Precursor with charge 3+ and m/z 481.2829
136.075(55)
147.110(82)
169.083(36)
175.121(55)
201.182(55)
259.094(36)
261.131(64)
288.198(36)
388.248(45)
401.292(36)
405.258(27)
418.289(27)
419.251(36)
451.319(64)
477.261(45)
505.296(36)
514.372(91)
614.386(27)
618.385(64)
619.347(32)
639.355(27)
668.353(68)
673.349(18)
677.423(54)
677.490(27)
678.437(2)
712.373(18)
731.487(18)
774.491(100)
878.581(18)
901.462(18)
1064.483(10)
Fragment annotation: y1 (175.121), y2 (288.198), y3 (401.292), y4 (514.372), y5 (677.423), y6 (774.491), b3 (668.353), imm(Y) (136.075)
Call: [iTRAQ8plex]-TFDPYIIIR
Posterior probability: 99%
Formula: C62[13C]7H108N15[15N]O17 | Calculated mass: 1440.8284 Da | Error: -1.0 ppm | Bonds covered: 6 of 8 | From protein: KRR1 small subunit processome component homolog (KRR1, Q13601) | Protein positions: 107-115 | Organism: Homo sapiens | Observed mass: 1440.827 Da

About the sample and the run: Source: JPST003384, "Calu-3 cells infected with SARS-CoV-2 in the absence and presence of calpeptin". The sample was sourced from Homo sapiens. Enzymatic digestion was performed using trypsin. Spectra were acquired on TripleTOF 5600.